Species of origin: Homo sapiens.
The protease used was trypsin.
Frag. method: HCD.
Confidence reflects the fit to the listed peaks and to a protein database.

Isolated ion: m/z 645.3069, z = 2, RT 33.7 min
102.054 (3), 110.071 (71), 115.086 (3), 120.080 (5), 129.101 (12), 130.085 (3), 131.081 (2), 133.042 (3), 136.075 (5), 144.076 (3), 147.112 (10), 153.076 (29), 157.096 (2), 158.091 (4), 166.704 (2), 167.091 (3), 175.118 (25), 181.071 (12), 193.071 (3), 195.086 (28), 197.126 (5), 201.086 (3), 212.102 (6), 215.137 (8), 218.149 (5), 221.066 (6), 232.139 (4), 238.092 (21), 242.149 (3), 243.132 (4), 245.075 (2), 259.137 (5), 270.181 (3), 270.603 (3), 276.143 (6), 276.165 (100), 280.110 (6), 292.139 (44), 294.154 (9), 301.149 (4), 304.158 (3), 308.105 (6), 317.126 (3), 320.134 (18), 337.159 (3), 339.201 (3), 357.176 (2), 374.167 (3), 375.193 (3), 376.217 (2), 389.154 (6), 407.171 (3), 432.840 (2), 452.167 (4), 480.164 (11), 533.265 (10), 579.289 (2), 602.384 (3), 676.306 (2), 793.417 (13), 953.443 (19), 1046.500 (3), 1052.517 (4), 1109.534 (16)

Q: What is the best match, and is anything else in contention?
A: (+43.01)-HGVC(+57.02)FLAADTR
Probability: 0.99
Could also be: none

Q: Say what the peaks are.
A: 110.071 = imm. H, 120.080 = imm. F, 129.101 = int GV-CO, 133.042 = imm. C(cam), 153.076 = a1, 157.096 = int GV, 158.091 = y1-NH3, 175.118 = y1, 181.071 = b1, 238.092 = b2, 259.137 = y2-NH3, 276.165 = y2, 280.110 = int C(+57.02)F-CO, 308.105 = int C(+57.02)F, 317.126 = int GVC(+57.02), 337.159 = b3, 374.167 = y3-NH3, 407.171 = int VC(+57.02)F, 533.265 = y5, 793.417 = y7, 953.443 = y8, 1052.517 = y9, 1109.534 = y10

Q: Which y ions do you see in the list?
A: y1, y2, y5, y7, y8, y9 and y10.

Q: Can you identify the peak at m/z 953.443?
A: The peak at m/z 953.443 is assigned to y8, which represents the last 8 residues (CFLAADTR), charge 1+.

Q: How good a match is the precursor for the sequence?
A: By calculation the m/z is 645.3064, which means an error of +0.8 ppm.

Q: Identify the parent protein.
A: Ubiquitin-like modifier-activating enzyme 7 (UBA7, P41226), residues 142 to 152.